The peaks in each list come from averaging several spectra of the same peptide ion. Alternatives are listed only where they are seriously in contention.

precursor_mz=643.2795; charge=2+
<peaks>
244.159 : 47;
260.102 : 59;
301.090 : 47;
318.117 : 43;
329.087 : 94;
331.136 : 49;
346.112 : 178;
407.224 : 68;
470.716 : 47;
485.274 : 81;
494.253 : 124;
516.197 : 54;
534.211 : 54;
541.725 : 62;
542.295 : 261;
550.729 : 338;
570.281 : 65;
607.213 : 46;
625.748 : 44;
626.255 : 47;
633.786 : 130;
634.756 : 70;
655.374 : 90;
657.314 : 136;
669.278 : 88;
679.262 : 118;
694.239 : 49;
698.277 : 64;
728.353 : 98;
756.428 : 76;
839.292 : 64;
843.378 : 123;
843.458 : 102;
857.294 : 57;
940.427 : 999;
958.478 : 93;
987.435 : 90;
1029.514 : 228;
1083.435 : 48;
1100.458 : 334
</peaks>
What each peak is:
- 244.159: y2
- 407.224: y3
- 494.253: y4
- 657.314: y5
- 728.353: y6
- 843.378: y7
- 940.427: y8
- 470.716: y8++
- 1100.458: y9
- 550.729: y9++
- 346.112: b3
- 1083.435: y9-NH3
- 541.725: y9-H2O++
- 329.087: b3-NH3
- 318.117: a3
- 634.756: p-NH3++
- 534.211: int PDAYS
Interpretation: GQC[Carbamidomethyl]PDAYSYPK
Assignment confidence: 99%
Not ruled out: none close
Molecular formula: C56H80N14O19S
Calculated mass: 1284.5445 Da

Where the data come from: Source species: Zea mays. Spectra were acquired by CID fragmentation.